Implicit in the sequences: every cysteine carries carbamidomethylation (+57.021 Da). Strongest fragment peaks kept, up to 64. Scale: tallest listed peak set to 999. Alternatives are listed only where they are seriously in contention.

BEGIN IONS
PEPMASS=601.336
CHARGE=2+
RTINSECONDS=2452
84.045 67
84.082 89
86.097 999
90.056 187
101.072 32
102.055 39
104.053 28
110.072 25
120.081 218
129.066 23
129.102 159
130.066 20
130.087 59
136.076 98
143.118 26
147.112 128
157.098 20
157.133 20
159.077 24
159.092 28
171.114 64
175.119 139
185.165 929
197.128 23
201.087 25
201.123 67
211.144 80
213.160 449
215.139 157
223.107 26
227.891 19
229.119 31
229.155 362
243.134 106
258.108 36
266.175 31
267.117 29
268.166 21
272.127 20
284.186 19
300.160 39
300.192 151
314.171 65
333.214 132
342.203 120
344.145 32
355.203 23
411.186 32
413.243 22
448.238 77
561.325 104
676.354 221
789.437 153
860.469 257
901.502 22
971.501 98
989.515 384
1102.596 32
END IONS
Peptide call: VLEAIDLDSVK
Assignment confidence: 0.99
Other candidates: none in contention
Calculated monoisotopic mass: 1200.6602 Da; Share of listed intensity explained: 78%; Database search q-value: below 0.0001; From protein: Glycosyl transferase, group 2 family protein (MXAN_4719, Q1D392); Location: 167-177; Species: Myxococcus xanthus; Order taken from the database: S9-V10
Fragment matches:
84.045	immonium E-H2O
84.082	immonium K-NH3
86.097	immonium L/I
102.055	immonium E
129.102	y1-H2O
130.087	y1-NH3
147.112	y1
185.165	a2
201.087	int EA
201.123	int ID-CO
213.160	b2
215.139	int LE-CO
229.119	int ID
229.155	y2-NH3
243.134	int LE
314.171	int LEA
333.214	y3
342.203	b3
344.145	int DLD
413.243	b4
448.238	y4
561.325	y5
676.354	y6
789.437	y7
860.469	y8
971.501	y9-H2O
989.515	y9
1102.596	y10

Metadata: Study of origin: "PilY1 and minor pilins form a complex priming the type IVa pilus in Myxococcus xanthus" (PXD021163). Sample: Myxococcus xanthus DK 1622. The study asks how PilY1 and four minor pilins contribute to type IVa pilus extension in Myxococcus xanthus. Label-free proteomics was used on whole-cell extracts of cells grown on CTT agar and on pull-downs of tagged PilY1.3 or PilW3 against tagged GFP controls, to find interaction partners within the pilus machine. Experimental condition: strain: DK1622 derivative. The protease here was trypsin. Which instrument? Q Exactive.